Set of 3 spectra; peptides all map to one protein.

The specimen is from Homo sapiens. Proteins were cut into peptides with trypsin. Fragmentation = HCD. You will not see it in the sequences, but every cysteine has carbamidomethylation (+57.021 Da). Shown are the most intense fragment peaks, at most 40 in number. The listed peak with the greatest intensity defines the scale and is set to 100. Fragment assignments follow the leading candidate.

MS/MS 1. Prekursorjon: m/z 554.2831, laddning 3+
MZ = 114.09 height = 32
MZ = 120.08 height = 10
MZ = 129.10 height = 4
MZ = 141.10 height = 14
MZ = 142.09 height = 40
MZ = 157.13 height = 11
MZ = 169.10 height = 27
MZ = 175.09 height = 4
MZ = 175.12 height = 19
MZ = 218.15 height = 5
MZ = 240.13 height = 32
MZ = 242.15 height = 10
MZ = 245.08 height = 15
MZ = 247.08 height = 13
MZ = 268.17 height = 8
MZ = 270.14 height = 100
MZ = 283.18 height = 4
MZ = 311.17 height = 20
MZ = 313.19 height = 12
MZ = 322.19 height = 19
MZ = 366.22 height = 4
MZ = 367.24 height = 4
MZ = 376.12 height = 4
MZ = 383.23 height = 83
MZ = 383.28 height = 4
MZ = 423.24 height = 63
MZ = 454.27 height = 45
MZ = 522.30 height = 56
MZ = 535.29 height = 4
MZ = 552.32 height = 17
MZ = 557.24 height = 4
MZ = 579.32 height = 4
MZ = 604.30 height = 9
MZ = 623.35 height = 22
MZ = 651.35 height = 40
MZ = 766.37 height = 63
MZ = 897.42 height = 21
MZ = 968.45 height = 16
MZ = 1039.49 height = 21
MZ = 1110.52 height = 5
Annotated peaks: 175.12 is y1, 322.19 is y2, 423.24 is y3, 522.30 is y4, 651.35 is y5, 766.37 is y6, 897.42 is y7, 968.45 is y8, 1039.49 is y9, 1110.52 is y10, 604.30 is y11^2, 142.09 is b1, 270.14 is b2, 383.23 is b3, 454.27 is b4, 114.09 is a1, 242.15 is a2, 141.10 is internal-AP-CO, 169.10 is internal-AP, 240.13 is internal-APA, 245.08 is internal-DE, 247.08 is internal-MD, 311.17 is internal-APAA, 313.19 is internal-QLA, 376.12 is internal-MDE, 557.24 is internal-PAAAMD, 120.08 is F immonium
Hits: {"[+42.0106]-VQLAPAAAMDEVTFR": "99%"}

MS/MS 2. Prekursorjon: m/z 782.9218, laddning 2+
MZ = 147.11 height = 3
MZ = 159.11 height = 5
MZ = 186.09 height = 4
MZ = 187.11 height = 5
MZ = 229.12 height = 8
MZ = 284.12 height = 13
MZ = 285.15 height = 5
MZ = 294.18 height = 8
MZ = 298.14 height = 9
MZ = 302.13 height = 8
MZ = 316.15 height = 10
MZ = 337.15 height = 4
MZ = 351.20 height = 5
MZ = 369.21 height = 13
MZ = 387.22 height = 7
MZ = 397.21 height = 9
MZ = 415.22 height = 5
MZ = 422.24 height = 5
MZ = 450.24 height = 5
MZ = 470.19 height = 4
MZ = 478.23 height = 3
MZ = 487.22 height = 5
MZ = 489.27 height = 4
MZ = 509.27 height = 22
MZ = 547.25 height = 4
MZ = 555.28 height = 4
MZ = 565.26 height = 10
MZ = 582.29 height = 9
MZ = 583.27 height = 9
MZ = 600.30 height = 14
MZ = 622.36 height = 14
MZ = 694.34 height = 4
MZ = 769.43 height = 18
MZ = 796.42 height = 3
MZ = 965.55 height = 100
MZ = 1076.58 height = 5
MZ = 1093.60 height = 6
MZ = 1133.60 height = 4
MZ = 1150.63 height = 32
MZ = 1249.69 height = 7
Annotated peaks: 147.11 is y1, 294.18 is y2, 422.24 is y3, 509.27 is y4, 622.36 is y5, 769.43 is y6, 965.55 is y8, 1093.60 is y9, 1150.63 is y10, 1249.69 is y11, 229.12 is b2, 316.15 is b3, 415.22 is b4, 600.30 is b6, 796.42 is b8, 1076.58 is y9-NH3, 1133.60 is y10-NH3, 298.14 is b3-H2O, 397.21 is b4-H2O, 582.29 is b6-H2O, 583.27 is b6-NH3, 387.22 is a4, 159.11 is internal-SV-CO, 186.09 is internal-GQ, 187.11 is internal-SV, 284.12 is internal-N[+0.9840]SV-H2O, 285.15 is internal-VGQ, 302.13 is internal-N[+0.9840]SV
Hits: {"LN[+0.9840]SVGQPVFLSQFK": "99%"}

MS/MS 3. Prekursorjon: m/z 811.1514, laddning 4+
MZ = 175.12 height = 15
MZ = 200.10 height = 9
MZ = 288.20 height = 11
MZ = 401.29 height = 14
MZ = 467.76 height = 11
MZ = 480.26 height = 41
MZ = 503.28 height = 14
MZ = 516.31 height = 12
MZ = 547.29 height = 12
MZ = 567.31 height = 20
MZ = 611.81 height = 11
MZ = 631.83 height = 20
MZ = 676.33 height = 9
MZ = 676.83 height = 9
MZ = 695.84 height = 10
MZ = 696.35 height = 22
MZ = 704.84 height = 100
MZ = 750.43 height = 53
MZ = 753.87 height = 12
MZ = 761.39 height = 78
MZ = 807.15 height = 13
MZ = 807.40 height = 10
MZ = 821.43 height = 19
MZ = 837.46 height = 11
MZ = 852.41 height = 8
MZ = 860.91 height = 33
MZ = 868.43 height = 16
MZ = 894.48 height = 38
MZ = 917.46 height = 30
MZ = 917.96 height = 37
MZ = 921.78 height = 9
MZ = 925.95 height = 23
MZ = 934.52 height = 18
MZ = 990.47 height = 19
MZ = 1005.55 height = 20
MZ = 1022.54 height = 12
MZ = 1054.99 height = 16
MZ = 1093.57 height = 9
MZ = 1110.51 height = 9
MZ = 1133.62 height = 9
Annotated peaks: 175.12 is y1, 288.20 is y2, 401.29 is y3, 516.31 is y4, 750.43 is y6, 837.46 is y7, 894.48 is y8, 1022.54 is y9, 1093.57 is y10, 547.29 is y10^2, 611.81 is y11^2, 676.33 is y12^2, 704.84 is y13^2, 761.39 is y14^2, 868.43 is y16^2, 925.95 is y17^2, 990.47 is y18^2, 1054.99 is y19^2, 480.26 is b4, 821.43 is b7, 934.52 is b8, 467.76 is b8^2, 1005.55 is b9, 503.28 is b9^2, 1133.62 is b10, 567.31 is b10^2, 631.83 is b11^2, 696.35 is b12^2, 753.87 is b13^2, 860.91 is b15^2, 917.46 is b16^2, 695.84 is y13-H2O^2, 852.41 is b15-NH3^2, 200.10 is internal-AQ, 676.83 is y12^2 13C, 917.96 is b16^2 13C
Hits: {"DKVHPMILAQEEDDVLGEEAQGSPHDIIR": "99%"}

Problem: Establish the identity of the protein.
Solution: Methyltransferase-like protein 22 (METTL22, Q9BUU2).

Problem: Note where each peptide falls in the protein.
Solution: VQLAPAAAMDEVTFR (2-16), LNSVGQPVFLSQFK (38-51), DKVHPMILAQEEDDVLGEEAQGSPHDIIR (142-170).

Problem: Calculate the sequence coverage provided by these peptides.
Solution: Together they cover 58 out of 404 residues (14%).